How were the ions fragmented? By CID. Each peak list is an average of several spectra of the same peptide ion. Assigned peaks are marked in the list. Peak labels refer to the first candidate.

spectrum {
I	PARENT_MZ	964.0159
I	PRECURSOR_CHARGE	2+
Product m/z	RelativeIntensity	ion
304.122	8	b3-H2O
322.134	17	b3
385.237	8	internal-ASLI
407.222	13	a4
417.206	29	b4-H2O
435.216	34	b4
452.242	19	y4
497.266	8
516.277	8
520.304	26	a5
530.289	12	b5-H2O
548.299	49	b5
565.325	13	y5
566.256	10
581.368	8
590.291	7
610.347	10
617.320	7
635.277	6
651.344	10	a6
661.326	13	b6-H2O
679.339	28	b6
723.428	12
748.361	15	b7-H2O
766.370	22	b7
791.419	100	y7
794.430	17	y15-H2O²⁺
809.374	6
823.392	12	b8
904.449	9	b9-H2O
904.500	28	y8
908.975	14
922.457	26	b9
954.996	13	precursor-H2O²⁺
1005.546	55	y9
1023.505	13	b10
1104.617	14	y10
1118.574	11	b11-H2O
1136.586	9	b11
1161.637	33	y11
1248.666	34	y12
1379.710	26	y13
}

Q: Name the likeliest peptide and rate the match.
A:
- YASLIMSGVTLPELGFTK - 0.99

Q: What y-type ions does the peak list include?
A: y4, y5, y7, y8, y9, y10, y11, y12 and y13.

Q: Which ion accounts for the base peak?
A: m/z 791.419: y7, the last 7 residues (PELGFTK), charge 1+.

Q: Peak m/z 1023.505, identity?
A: It is b10 at m/z 1023.505: the first 10 residues (YASLIMSGVT), charge 1+.

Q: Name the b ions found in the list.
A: b3, b4, b5, b6, b7, b8, b9, b10 and b11.